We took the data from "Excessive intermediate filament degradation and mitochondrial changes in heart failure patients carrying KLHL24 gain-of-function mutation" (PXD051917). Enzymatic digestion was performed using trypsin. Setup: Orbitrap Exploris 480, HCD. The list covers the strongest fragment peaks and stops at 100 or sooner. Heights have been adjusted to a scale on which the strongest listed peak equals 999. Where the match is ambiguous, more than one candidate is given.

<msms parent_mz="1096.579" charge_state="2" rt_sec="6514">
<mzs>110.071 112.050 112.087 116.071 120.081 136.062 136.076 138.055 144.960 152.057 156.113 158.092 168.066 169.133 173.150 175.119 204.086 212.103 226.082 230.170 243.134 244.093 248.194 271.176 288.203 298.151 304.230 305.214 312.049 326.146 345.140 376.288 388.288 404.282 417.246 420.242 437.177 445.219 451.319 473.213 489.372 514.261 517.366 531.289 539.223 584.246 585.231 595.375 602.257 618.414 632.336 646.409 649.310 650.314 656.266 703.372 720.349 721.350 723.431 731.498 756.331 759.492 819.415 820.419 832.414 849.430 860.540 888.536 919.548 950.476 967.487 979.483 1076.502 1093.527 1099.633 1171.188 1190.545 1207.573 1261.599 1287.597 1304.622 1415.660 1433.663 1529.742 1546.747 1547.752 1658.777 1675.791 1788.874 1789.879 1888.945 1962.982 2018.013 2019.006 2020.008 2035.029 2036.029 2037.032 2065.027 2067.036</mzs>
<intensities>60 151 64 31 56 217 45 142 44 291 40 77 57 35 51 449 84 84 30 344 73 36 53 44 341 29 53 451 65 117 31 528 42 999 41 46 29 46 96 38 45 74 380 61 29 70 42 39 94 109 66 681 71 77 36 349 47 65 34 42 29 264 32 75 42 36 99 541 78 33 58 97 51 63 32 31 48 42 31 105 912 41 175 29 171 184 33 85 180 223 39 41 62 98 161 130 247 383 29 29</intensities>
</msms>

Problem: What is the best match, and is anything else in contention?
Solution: [TMTpro]-VLELEPNNFEATNELR
Estimated confidence: 0.99

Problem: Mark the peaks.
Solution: 112.087 imm R-NH3, 120.081 imm F, 158.092 y1-NH3+, 175.119 y1+, 212.103 int(PN), 226.082 int(NE-H2O), 243.134 int(LE), 244.093 int(NE), 271.176 y2-NH3+, 288.203 y2+, 305.214 tag ion, 326.146 int(PNN), 345.140 int(TNE), 376.288 a1+, 404.282 b1+, 417.246 y3+, 473.213 int(PNNF), 489.372 a2+, 514.261 y4-NH3+, 517.366 b2+, 531.289 y4+, 602.257 int(PNNFE), 618.414 a3+, 632.336 y5+, 646.409 b3+, 703.372 y6+, 731.498 a4+, 759.492 b4+, 832.414 y7+, 860.540 a5+, 888.536 b5+, 979.483 y8+, 1076.502 y9-NH3+, 1093.527 y9+, 1099.633 b7+, 1190.545 y10-NH3+, 1207.573 y10+, 1287.597 y11-NH3+, 1304.622 y11+, 1415.660 y12-H2O+, 1433.663 y12+, 1546.747 y13+, 1547.752 y13+ isotope, 1658.777 y14-NH3+, 1675.791 y14+, 1788.874 y15+, 1789.879 y15+ isotope

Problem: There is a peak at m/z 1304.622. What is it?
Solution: The peak at m/z 1304.622 is y11+: the last 11 residues (PNNFEATNELR), charge 1+.

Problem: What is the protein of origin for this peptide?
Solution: RNA polymerase II-associated protein 3 (RPAP3, Q9H6T3), residues 227 to 242.

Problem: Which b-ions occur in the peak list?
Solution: b1, b2, b3, b4, b5 and b7.